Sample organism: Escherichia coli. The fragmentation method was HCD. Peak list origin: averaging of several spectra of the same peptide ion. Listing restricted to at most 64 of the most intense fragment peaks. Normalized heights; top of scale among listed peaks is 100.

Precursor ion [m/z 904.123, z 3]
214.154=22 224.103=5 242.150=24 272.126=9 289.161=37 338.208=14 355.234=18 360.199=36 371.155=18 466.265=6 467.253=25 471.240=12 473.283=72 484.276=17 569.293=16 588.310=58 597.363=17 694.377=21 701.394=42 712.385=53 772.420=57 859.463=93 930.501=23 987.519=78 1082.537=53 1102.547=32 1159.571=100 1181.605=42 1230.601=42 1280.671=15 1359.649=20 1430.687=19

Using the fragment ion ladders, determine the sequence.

The neutral mass of the precursor (m/z 904.123, 3+) is 2709.347 Da.

y series (read from the C-terminus; start 19.018, water plus a proton):
y2 289.161: +270.143 = maybe N + R; order not shown
y3 360.199: +71.038 = A
y4 473.283: +113.084 = L/I
y5 588.310: +115.027 = D
y6 701.394: +113.084 = L/I
y8 859.463: +158.069 = maybe A + S, or G + T; order not shown
y9 930.501: +71.038 = A
y10 987.519: +57.018 = G
y11 1102.547: +115.028 = D
y12 1159.571: +57.024 = G
y13 1230.601: +71.030 = A
y14 1359.649: +129.048 = E
y15 1430.687: +71.038 = A
Last y ion to whole peptide (MH+): 1279.67 = an unread stretch

b ions: N-terminus first, starting mass one proton (1.007):
b2 242.150: +241.143 = maybe L/I + Q; order not shown
b3 355.234: +113.084 = L/I
b4 484.276: +129.042 = E
b5 597.363: +113.087 = L/I
b6 712.385: +115.022 = D
b(n) 1082.537: +370.152 = an unread stretch
b(n) 1181.605: +99.068 = V
b(n) 1280.671: +99.066 = V

What the steps support is (241.143 Da)LELD(370.152 Da)VVAEAGDGA(158.069 Da)LDLA(270.143 Da); they leave the rest open. Leu and Ile weigh the same, so both are written L.

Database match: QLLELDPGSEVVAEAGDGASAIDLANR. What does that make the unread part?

QL accounts for the 241.143 gap (calc. 241.143).
PGSE accounts for the 370.152 gap (calc. 370.149).
SA accounts for the 158.069 gap (calc. 158.069).
NR accounts for the 270.143 gap (calc. 270.144).
Total: 2709.346 Da calculated, 2709.347 Da from the precursor.

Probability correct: 0.99
What each peak is: y12 1159.571, y8 859.463, y10 987.519, y4 473.283, y5 588.310, b6 712.385, b10 1082.537, y13 1230.601, y6 701.394, b11 1181.605, y2 289.161, y3 360.199, y11 1102.547, b4-17 467.253, b2 242.150, y9 930.501, a2 214.154, b6-18 694.377, y14 1359.649, y15 1430.687, b3 355.234, int. PGSE 371.155, b5 597.363, b4 484.276, int. PGSEVV 569.293, b12 1280.671, b3-17 338.208, int. LELD 471.240, int. AEA 272.126, b4-18 466.265